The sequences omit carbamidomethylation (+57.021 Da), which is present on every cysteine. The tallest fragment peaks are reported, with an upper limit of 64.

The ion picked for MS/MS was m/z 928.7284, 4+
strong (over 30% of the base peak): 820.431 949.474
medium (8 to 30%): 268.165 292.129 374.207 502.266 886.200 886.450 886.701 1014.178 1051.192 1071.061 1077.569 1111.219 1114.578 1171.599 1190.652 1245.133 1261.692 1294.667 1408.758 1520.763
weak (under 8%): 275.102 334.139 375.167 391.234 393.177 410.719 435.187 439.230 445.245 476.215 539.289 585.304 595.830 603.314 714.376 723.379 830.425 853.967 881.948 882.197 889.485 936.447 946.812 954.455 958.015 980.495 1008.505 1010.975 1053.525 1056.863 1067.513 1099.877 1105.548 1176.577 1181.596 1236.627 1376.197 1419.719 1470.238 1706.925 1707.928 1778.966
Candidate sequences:
#1 AVPIYQTTSYVFNSPEHAANLFALKEPGNIYTR (confident)
PTMs: none
Monoisotopic mass: 3710.8733 Da
Share of listed intensity explained: 84%
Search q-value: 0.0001
Source protein: O-acetylhomoserine/O-acetylserine sulfhydrylase (Cthe_1842, A3DGI4)
Neutral mass: 3710.884 Da
Residues the ladder does not order: A1-V2, P15-E16, A19-L21, G28-I30, Y31-R33
Fragment ions: 820.43 = y7 | 949.47 = y8 | 1071.06 = y19²⁺ | 886.70 = y31⁴⁺ 2nd isotope | 1077.57 = y9 | 374.21 = internal-PIY | 1245.13 = y22²⁺ | 886.45 = y31⁴⁺ isotope | 292.13 = internal-YQ | 502.27 = internal-PIYQ | 886.20 = y31⁴⁺ | 1114.58 = y20²⁺ | 1171.60 = y21²⁺ | 1261.69 = y11 | 1190.65 = y10 | 1294.67 = y23²⁺ | 268.17 = b3 | 1111.22 = y29³⁺ | 1014.18 = y27³⁺ | 1408.76 = y12 | 1520.76 = y27²⁺ | 1419.72 = y25²⁺ | 603.31 = internal-PIYQT | 958.02 = y17²⁺ | 539.29 = y9²⁺ | 1376.20 = y24²⁺ | 980.50 = y26³⁺ | 1470.24 = y26²⁺ | 714.38 = y19³⁺ | 393.18 = internal-YQT | 946.81 = y25³⁺ | 723.38 = y6 | 439.23 = y3 | 889.49 = y16²⁺ | 830.43 = y22³⁺ | 1056.86 = y28³⁺ | 410.72 = y7²⁺ | 1707.93 = y15 isotope | 1706.93 = y15 | 375.17 = internal-YQT-H2O | 853.97 = y15²⁺ | 1236.63 = y22-NH3²⁺ | 595.83 = y10²⁺

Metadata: Sample conditions: organism: SEM1b microbial consortium (Ruminiclostridium thermocellum, Coprothermobacter proteolyticus, Methanothermobacter thermautotrophicus and others); material: cells from culture; medium: spruce cellulose medium; time: 23 h. The enzyme used for digestion was trypsin. Setup: Q Exactive, HCD.